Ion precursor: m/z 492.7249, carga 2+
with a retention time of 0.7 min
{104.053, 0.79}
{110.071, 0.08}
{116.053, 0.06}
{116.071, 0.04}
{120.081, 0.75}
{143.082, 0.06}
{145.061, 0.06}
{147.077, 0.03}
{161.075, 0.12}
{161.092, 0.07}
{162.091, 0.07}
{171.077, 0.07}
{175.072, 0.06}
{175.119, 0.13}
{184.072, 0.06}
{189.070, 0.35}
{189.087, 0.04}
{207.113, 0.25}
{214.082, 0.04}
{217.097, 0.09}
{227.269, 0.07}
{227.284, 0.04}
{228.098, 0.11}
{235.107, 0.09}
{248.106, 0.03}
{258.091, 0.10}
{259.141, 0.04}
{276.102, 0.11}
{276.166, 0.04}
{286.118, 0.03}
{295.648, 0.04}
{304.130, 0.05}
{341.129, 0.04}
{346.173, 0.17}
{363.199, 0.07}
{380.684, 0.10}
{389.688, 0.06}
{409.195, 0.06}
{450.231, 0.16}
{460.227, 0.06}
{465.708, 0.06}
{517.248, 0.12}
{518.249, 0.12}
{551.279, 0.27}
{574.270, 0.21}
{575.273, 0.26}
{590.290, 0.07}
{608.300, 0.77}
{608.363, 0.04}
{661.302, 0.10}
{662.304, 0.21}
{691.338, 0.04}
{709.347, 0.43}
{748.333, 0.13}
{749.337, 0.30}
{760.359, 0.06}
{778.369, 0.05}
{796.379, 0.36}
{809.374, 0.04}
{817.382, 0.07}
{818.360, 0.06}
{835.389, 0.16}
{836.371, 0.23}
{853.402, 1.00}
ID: MGSTGTSSTR
How sure: 99%
Modified residues: none
Elemental formula: C36H65N13O17S
Calculated monoisotopic mass: 983.4342 Da
Neutral mass: 983.435 Da
Cleavage: one end was not made by the enzyme
Assignments:
- 175.119: y1
- 276.166: y2
- 363.199: y3
- 450.231: y4
- 551.279: y5
- 608.300: y6
- 709.347: y7
- 796.379: y8
- 853.402: y9
- 189.070: b2
- 276.102: b3
- 259.141: y2-NH3
- 346.173: y3-NH3
- 590.290: y6-H2O
- 295.648: y6-H2O^2
- 691.338: y7-H2O
- 778.369: y8-H2O
- 389.688: y8-H2O^2
- 835.389: y9-H2O
- 836.371: y9-NH3
- 258.091: b3-H2O
- 161.075: a2
- 248.106: a3
- 145.061: int GS
- 147.077: int SS-CO
- 161.092: int ST-CO
- 171.077: int ST-H2O
- 175.072: int SS
- 189.087: int ST
- 104.053: immonium M

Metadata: Digestion was done with trypsin. Precursor fragmentation: HCD.